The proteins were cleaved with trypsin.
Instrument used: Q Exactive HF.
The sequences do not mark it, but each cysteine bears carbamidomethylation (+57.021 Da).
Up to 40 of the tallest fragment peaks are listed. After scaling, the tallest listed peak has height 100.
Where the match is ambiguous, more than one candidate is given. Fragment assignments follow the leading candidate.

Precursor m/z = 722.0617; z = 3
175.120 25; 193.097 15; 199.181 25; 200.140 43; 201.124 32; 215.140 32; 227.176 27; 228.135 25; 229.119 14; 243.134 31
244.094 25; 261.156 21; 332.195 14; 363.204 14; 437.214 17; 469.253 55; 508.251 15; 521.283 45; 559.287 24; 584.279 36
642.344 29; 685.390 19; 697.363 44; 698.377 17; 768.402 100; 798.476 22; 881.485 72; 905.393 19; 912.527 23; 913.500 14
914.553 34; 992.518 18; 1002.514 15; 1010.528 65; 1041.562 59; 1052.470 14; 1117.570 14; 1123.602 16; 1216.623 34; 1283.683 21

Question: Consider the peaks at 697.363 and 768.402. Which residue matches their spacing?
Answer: A difference of 71.039 is observed; it matches alanine (A), residue mass 71.037.

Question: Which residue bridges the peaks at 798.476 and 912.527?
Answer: Here the gap is 114.051, a match for asparagine (N) with its residue mass of 114.043.

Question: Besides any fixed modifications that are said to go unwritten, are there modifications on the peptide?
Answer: No, none.

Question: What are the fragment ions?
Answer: 261.156 [y2 +NK]; 332.195 [y3 +A]; 469.253 [y4 +H]; 584.279 [y5 +D]; 697.363 [y6 +L]; 768.402 [y7 +A]; 881.485 [y8 +I]; 1010.528 [y9 +E]; 1123.602 [y10 +L]; 685.390 [b6]; 798.476 [b7 +I]; 912.527 [b8 +N]; 1041.562 [b9 +E]; 521.283 [b9^2]; 1283.683 [b11 +LE]; 642.344 [b11^2]; 992.518 [y9-18]; 200.140 [IN-28 internal]; 201.124 [DI-28 internal]; 215.140 [LE-28 internal]; 228.135 [IN internal]; 229.119 [DI internal]; 243.134 [LE internal]; 244.094 [NE internal]; 437.214 [ALDH internal]

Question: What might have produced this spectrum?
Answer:
- KKLEADINELEIALDHANK	secure

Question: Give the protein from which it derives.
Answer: Myosin heavy chain isoform L (Mhc, A0A1B1NJ80, Locusta migratoria), residues 1623 to 1641; it is shared, with other genes numbering 2.

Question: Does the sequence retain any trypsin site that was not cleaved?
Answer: Missed cleavages: 2; C-terminal to K1 and K2.

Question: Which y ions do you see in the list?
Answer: y2, y3, y4, y5, y6, y7, y8, y9 and y10.